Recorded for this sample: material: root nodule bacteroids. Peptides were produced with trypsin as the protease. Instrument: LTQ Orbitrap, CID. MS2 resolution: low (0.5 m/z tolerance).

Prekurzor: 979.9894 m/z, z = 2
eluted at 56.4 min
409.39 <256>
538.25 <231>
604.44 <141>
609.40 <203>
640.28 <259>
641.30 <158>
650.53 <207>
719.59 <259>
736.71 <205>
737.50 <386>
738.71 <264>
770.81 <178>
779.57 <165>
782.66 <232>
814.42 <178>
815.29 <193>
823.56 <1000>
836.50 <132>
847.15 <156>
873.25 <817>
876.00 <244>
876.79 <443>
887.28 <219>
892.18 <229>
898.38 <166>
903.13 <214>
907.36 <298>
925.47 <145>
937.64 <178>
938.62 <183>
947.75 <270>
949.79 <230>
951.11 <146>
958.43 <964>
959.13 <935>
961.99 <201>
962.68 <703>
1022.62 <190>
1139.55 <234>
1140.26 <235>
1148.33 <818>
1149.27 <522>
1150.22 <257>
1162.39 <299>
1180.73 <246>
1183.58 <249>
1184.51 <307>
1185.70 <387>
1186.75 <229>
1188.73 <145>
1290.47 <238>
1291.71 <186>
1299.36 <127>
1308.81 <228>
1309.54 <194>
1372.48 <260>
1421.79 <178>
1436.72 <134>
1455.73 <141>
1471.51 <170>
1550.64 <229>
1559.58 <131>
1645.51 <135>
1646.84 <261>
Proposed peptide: TLVSSYQNETVKAEFDK
Est. probability: 99%
Calculated mass: 1957.9633 Da
Precursor mass error: +0.5 ppm
Matched intensity: 24%
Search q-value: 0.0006
Stretches of unproven order: T1-L2, N8-E9, F15-K17
Labelled peaks:
409.39 <256> <y3>
538.25 <231> <y4>
604.44 <141> <?>
609.40 <203> <y5>
640.28 <259> <?>
641.30 <158> <?>
650.53 <207> <?>
719.59 <259> <?>
736.71 <205> <y12 2+>
737.50 <386> <y6>
738.71 <264> <?>
770.81 <178> <?>
779.57 <165> <b7>
782.66 <232> <?>
814.42 <178> <?>
815.29 <193> <?>
823.56 <1000> <y14 2+>
836.50 <132> <y7>
847.15 <156> <?>
873.25 <817> <y15 2+>
876.00 <244> <?>
876.79 <443> <?>
887.28 <219> <?>
892.18 <229> <?>
898.38 <166> <?>
903.13 <214> <?>
907.36 <298> <?>
925.47 <145> <?>
937.64 <178> <y8>
938.62 <183> <?>
947.75 <270> <?>
949.79 <230> <?>
951.11 <146> <?>
958.43 <964> <?>
959.13 <935> <?>
961.99 <201> <?>
962.68 <703> <?>
1022.62 <190> <b9>
1139.55 <234> <?>
1140.26 <235> <?>
1148.33 <818> <?>
1149.27 <522> <?>
1150.22 <257> <?>
1162.39 <299> <?>
1180.73 <246> <y10>
1183.58 <249> <?>
1184.51 <307> <?>
1185.70 <387> <?>
1186.75 <229> <?>
1188.73 <145> <?>
1290.47 <238> <?>
1291.71 <186> <?>
1299.36 <127> <?>
1308.81 <228> <y11>
1309.54 <194> <?>
1372.48 <260> <?>
1421.79 <178> <b13>
1436.72 <134> <?>
1455.73 <141> <?>
1471.51 <170> <?>
1550.64 <229> <?>
1559.58 <131> <?>
1645.51 <135> <?>
1646.84 <261> <?>